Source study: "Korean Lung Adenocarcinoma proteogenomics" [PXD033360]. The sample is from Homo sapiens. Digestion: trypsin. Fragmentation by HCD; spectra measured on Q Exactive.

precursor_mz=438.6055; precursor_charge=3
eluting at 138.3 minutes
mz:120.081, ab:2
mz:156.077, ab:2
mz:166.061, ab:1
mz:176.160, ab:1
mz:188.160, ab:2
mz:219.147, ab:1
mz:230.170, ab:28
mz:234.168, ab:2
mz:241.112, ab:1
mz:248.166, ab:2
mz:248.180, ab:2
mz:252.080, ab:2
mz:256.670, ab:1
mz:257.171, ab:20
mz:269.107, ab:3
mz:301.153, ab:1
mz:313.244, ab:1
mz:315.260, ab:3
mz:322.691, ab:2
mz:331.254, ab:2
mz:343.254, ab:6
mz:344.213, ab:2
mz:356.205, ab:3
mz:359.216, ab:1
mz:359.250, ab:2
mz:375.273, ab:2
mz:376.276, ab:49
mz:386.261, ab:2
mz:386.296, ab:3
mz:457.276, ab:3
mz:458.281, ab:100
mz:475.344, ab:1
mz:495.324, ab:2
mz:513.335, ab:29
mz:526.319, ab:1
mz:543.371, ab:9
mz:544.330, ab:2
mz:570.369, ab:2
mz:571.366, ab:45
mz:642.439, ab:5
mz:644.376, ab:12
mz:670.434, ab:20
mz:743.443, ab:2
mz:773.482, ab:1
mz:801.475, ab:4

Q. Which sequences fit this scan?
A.
  (tmt)-LDIVMHK(tmt) - 99%

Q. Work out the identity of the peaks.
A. 230.170 -> tag ion | 241.112 -> internal MH-CO | 257.171 -> y2++ | 269.107 -> internal MH | 315.260 -> a1+ | 322.691 -> y3++ | 343.254 -> b1+ | 359.250 -> y1-NH3+ | 376.276 -> y1+ | 458.281 -> b2+ | 495.324 -> y2-H2O+ | 513.335 -> y2+ | 543.371 -> a3+ | 571.366 -> b3+ | 642.439 -> a4+ | 644.376 -> y3+ | 670.434 -> b4+ | 743.443 -> y4+ | 773.482 -> a5+ | 801.475 -> b5+